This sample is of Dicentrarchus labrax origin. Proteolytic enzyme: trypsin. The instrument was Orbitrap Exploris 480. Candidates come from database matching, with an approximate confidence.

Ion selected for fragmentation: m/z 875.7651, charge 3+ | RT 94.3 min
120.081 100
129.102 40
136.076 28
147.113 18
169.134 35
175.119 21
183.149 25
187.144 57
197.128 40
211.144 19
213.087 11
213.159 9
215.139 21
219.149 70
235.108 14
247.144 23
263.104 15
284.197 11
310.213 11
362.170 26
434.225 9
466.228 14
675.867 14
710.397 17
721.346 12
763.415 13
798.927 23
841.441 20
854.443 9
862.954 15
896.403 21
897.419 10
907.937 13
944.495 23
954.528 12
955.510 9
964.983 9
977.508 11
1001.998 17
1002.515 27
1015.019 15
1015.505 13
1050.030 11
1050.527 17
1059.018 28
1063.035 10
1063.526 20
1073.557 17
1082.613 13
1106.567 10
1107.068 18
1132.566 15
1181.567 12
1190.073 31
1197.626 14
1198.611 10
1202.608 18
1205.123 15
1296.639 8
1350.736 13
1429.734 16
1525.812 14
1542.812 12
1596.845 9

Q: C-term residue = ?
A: R, that is, arginine.

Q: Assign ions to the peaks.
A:
175.119 y1 +R
710.397 y6
841.441 y7 +M
954.528 y8 +L
1082.613 y9 +K
1197.626 y10 +D
1525.812 y14
763.415 y14^2
1596.845 y15 +A
798.927 y15^2
862.954 y16^2 +Q
944.495 y17^2 +Y
1001.998 y18^2 +D
1059.018 y19^2 +N
1132.566 y20^2 +F
1190.073 y21^2 +D
247.144 b2 +VF
362.170 b3 +D
854.443 y16-17^2
1050.030 y19-18^2
1050.527 y19-17^2
1181.567 y21-17^2
219.149 a2
235.108 int FD-28
263.104 int FD
120.081 immonium F
136.076 immonium Y

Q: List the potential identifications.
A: VFDFNDYQAGSALDKLMGEVHLR [99%]